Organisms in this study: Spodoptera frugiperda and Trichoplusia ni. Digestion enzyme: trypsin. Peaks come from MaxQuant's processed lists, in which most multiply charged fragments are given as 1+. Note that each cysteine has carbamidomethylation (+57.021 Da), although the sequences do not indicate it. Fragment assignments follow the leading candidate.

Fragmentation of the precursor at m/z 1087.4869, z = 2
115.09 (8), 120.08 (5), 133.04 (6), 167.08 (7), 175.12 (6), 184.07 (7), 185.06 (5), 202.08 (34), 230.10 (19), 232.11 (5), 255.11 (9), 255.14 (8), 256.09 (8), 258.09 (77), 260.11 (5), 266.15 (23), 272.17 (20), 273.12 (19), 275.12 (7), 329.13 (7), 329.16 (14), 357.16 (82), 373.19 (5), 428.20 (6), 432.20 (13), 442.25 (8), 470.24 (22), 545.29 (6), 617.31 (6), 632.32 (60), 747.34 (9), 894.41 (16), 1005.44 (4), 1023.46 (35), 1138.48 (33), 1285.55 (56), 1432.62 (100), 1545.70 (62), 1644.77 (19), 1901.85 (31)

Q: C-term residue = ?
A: The residue is arginine (R).

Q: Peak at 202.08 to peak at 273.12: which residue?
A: The gap is 71.04, which matches alanine (A), residue mass 71.04.

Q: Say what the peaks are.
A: y(11) = 1432.62; int. PCV = 357.16; int. PC = 258.09; y(12) = 1545.70; y(5) = 632.32; y(10) = 1285.55; y(8) = 1023.46; b(2) = 202.08; y(9) = 1138.48; y(15) = 1901.85; int. PCVI = 470.24; y(2) = 272.17; b(3) = 273.12; y(13) = 1644.77; int. PC-CO = 230.10; y(7) = 894.41; y(3) = 432.20; b(3)-H2O = 255.11; y(6) = 747.34; b(3)-NH3 = 256.09; y(2)-NH3 = 255.14; b(2)-H2O = 184.07; int. APC = 329.13; y(1) = 175.12; int. APCV = 428.20; int. PCVIF = 617.31; Imm-C(cam) = 133.04; y(4) = 545.29; int. CV = 260.11; b(2)-NH3 = 185.06; int. CV-CO = 232.11; Imm-F = 120.08; y(8)-H2O = 1005.44

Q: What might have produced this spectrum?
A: NSAPCVIFFDEFDSLCPR
How sure: 0.99
Other possibilities: none in contention